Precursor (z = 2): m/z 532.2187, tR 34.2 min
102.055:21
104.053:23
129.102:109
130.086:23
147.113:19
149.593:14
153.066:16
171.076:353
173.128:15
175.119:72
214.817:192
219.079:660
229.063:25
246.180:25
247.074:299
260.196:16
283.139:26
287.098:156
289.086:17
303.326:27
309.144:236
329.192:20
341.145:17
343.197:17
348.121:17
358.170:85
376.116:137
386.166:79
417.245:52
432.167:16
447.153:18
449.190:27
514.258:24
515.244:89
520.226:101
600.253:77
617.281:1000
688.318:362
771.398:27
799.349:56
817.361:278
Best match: DMEAPANC(cam)R
Confidence in the match: near certain
Elemental formula: C40H66N14O16S2
Mass error: +0.5 ppm
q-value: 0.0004
Measured neutral mass: 1062.423 Da
Order taken from the database: D1-M2, N7-C8
Fragment annotation:
102.055:21 [imm E]
104.053:23 [imm M]
129.102:109 [n/a]
130.086:23 [n/a]
147.113:19 [n/a]
149.593:14 [n/a]
153.066:16 [n/a]
171.076:353 [n/a]
173.128:15 [n/a]
175.119:72 [y1]
214.817:192 [n/a]
219.079:660 [a2]
229.063:25 [b2-H2O]
246.180:25 [n/a]
247.074:299 [b2]
260.196:16 [n/a]
283.139:26 [PAN internal]
287.098:156 [n/a]
289.086:17 [n/a]
303.326:27 [n/a]
309.144:236 [y5²⁺]
329.192:20 [n/a]
341.145:17 [n/a]
343.197:17 [n/a]
348.121:17 [a3]
358.170:85 [n/a]
376.116:137 [b3]
386.166:79 [n/a]
417.245:52 [n/a]
432.167:16 [y3-NH3]
447.153:18 [b4]
449.190:27 [y3]
514.258:24 [n/a]
515.244:89 [n/a]
520.226:101 [y4]
600.253:77 [y5-NH3]
617.281:1000 [y5]
688.318:362 [y6]
771.398:27 [n/a]
799.349:56 [y7-H2O]
817.361:278 [y7]

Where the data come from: Recorded for this sample: organism: microbial mat metagenome (Epsilon- and Gammaproteobacteria); material: filamentous microbial biofilm; setting: shallow-water marine gas vent, about 3 m depth; extract: total protein, Laemmli buffer and urea, in-gel trypsin digest; method: label-free nanoLC-MS/MS, C18, Q Exactive HF, data-dependent acquisition. Proteolytic enzyme: trypsin.